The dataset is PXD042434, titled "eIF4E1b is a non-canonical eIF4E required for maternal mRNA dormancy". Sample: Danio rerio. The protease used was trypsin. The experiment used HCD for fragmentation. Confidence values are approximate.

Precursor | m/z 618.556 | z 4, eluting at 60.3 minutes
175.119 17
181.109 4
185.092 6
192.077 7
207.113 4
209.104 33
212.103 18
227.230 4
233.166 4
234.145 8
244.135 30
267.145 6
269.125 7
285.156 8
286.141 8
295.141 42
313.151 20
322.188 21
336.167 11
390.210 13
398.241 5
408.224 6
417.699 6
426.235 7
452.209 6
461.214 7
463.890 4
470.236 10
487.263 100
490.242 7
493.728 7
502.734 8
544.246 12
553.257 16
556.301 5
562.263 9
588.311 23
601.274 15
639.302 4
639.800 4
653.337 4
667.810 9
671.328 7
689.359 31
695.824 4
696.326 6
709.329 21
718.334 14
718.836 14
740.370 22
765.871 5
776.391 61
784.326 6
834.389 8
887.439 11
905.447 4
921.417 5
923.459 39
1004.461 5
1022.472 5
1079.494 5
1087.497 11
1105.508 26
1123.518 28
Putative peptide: AHLPHDYSTTPGGTLFSTTPGGTR (confidence 0.99)
Mods: none
Formula: C108H163N31O36
Calculated mass: 2470.1877 Da
Bond coverage: 18 of 23
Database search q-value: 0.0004
Species: Danio rerio
Stretches of unproven order: A1-H2, P4-H5, P11-G12, G21-T23
Ion assignments:
- 175.12: y1
- 181.11: a2
- 209.10: b2
- 212.10: internal PGG
- 244.14: y5(2+)
- 313.15: internal TPGG
- 322.19: b3
- 336.17: b6(2+)
- 390.21: y4
- 417.70: b7(2+)
- 426.24: internal PGGTL
- 452.21: b8-H2O(2+)
- 461.21: b8(2+)
- 470.24: y5-NH3
- 487.26: y5
- 502.73: b9-H2O(2+)
- 553.26: b10-H2O(2+)
- 556.30: b5
- 562.26: b10(2+)
- 588.31: y6
- 639.30: b12(2+)
- 639.80: b12(2+) iso1
- 667.81: b13(2+)
- 671.33: b6
- 689.36: y7
- 709.33: b14-H2O(2+)
- 718.33: b14(2+)
- 718.84: b14(2+) iso1
- 765.87: b15-H2O(2+)
- 776.39: y8
- 834.39: b7
- 905.45: y9-H2O
- 921.42: b8
- 923.46: y9
- 1004.46: b9-H2O
- 1022.47: b9
- 1105.51: b10-H2O
- 1123.52: b10